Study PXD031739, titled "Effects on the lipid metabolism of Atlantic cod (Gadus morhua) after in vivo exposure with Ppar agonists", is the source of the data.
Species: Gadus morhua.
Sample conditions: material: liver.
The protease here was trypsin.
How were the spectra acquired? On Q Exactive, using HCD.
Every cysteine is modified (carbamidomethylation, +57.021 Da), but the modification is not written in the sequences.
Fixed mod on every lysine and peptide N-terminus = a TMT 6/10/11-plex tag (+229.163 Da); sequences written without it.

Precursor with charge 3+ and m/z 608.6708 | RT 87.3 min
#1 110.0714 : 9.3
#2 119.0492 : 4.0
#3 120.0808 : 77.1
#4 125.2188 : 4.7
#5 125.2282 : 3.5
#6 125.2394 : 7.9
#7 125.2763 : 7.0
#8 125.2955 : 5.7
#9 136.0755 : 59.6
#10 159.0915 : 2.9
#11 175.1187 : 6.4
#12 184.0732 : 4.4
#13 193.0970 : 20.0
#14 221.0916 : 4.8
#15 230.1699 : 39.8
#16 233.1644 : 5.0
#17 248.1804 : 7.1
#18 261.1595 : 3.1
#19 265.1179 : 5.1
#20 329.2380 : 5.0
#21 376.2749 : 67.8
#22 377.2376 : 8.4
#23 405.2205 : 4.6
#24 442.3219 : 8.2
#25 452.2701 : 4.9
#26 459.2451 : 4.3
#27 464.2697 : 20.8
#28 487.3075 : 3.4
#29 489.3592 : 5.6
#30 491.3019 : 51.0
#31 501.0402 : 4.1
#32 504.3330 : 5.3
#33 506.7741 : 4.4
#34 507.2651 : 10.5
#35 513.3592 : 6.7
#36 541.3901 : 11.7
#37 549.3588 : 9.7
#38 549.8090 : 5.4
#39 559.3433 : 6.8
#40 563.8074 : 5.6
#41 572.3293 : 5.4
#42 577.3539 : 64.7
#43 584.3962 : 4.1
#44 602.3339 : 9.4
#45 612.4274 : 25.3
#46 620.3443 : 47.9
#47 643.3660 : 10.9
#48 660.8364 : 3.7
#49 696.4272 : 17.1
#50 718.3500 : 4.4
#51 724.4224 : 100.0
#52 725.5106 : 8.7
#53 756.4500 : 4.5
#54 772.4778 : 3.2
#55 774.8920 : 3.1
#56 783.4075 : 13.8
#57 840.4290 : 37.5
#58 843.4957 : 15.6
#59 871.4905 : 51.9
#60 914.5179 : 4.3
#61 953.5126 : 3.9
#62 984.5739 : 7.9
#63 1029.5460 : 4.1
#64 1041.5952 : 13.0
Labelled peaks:
ion	m/z
y1	376.2749
y2	491.3019
y3	620.3443
y4	783.4075
y5	840.4290
y6	953.5126
b1	377.2376
b2	464.2697
b3	577.3539
b4	724.4224
b5	871.4905
b6	984.5739
b7	1041.5952
y3-H2O	602.3339
b3-H2O	559.3433
a3	549.3588
a4	696.4272
a5	843.4957
int GY-CO	193.0970
int GY	221.0916
int LF-CO	233.1644
int LF	261.1595
F immonium	120.0808
Y immonium	136.0755
whole tag	230.1699
ID: FSLFFLGYEDK (confidence 0.99)
PTMs: only the fixed ones | Formula: C84[13C]8H132N14[15N]2O22 | Error: -0.3 ppm | Explained intensity: 76% | Source protein: Lactoylglutathione lyase (glo1, A0A8C4ZAC8) | Residues: 63-73 | Precursor neutral mass: 1822.991 Da | Stretches of unproven order: none